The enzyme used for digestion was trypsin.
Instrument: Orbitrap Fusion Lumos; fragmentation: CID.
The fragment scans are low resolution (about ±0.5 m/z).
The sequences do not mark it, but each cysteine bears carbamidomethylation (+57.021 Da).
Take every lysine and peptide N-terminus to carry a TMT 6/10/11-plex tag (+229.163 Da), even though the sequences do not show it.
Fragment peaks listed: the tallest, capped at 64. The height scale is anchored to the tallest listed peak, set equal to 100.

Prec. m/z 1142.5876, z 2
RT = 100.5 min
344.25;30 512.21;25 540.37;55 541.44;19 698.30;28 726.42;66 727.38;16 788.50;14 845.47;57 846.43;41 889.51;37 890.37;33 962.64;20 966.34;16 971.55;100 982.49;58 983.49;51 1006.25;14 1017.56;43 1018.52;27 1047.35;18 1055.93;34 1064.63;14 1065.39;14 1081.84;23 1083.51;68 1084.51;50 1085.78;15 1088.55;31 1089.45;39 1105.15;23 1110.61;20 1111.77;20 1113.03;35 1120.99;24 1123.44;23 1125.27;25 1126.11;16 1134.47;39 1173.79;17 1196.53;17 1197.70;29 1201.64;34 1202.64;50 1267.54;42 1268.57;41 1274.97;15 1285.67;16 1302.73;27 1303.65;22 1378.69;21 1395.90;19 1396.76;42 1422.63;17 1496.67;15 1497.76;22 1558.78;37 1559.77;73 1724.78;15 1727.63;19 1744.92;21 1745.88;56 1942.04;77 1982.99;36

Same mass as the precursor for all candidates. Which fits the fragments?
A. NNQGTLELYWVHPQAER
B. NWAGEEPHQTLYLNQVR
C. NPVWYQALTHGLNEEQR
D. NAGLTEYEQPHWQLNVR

C = NPVWYQALTHGLNEEQR. b and y ions that find a matching peak: 3 for A, 5 for B, 20 for C and 3 for D.

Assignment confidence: 0.99
Fragment ions: y6 788.50; y7 845.47; y8 982.49; y9 1083.51; y10 1196.53; y11 1267.54; y12 1395.90; y13 1558.78; y14 1744.92; b1 344.25; b3 540.37; b4 726.42; b5 889.51; b6 1017.56; b7 1088.55; b8 1201.64; b9 1302.73; b11 1496.67; y12-NH3 1378.69; b9-NH3 1285.67; y12^2 or a4 698.30; b3+i 541.44; b4+i 727.38; b6+i 1018.52; y9+i 1084.51; y11+i 1268.57; b9+i 1303.65